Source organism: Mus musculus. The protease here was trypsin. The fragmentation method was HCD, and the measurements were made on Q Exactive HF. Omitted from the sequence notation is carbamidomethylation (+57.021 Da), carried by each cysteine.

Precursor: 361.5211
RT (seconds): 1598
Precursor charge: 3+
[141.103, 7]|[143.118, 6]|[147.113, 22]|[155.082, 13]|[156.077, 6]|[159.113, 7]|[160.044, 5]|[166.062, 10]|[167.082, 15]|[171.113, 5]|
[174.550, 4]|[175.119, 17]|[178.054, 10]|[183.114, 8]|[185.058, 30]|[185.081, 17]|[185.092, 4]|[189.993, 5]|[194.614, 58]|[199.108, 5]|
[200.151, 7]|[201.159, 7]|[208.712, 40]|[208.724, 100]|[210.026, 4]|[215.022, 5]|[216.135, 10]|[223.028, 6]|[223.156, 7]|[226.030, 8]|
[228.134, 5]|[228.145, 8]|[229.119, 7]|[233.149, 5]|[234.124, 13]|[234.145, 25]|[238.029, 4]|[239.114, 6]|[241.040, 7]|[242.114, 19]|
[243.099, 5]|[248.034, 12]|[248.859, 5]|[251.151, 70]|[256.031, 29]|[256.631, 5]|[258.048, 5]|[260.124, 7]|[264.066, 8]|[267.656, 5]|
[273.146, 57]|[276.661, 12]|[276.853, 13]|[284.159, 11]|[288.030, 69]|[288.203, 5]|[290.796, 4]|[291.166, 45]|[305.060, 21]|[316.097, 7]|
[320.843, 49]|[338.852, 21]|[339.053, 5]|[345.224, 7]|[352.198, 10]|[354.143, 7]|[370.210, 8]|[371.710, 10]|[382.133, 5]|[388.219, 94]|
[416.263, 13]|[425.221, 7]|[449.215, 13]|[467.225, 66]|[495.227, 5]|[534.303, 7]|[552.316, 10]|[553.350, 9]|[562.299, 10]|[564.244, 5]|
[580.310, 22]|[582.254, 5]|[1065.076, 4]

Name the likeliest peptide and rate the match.
LHTDLDPGSK - 0.99

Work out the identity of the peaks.
388.219: y4
251.151: b2
467.225: b4
194.614: y4^2
291.166: y3
234.145: y2
580.310: b5
147.113: y1
242.114: PGS internal
449.215: b4-18
562.299: b5-18
216.135: y2-18
552.316: a5
352.198: b3
370.210: y4-18
223.156: a2
354.143: HTD internal

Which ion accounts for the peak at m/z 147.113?
The annotation at m/z 147.113 is y1, which stands for the last residue (K), charge 1+.